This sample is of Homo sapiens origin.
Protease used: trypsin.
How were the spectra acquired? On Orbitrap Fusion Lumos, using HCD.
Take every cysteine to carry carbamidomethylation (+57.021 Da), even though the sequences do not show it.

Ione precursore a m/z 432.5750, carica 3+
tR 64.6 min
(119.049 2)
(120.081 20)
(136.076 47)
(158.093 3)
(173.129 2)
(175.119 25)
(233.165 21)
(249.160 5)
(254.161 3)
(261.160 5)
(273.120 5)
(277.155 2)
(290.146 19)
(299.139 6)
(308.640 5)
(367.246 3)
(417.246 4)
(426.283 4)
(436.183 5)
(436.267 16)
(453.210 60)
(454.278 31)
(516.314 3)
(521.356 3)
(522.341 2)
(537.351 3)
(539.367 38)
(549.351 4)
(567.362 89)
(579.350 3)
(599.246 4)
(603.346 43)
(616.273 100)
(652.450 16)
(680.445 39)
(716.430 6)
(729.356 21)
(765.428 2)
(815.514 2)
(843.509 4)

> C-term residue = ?
Residue: arginine (R).

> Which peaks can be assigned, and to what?
y1	175.119
y2	290.146
y3	453.210
y4	616.273
y4(2+)	308.640
y5	729.356
b2	254.161
b3	367.246
b4	454.278
b5	567.362
b6	680.445
b7	843.509
y1-NH3	158.093
y2-NH3	273.120
y3-NH3	436.183
y4-NH3	599.246
b4-H2O	436.267
b5-H2O	549.351
a4	426.283
a5	539.367
a6	652.450
a7	815.514
internal-LY-CO	249.160
internal-LY	277.155
immonium Y	136.076

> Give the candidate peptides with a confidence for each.
RPLSLLYYDR, 0.99

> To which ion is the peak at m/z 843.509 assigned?
m/z 843.509 is identified as b7, representing the first 7 residues (RPLSLLY), charge 1+.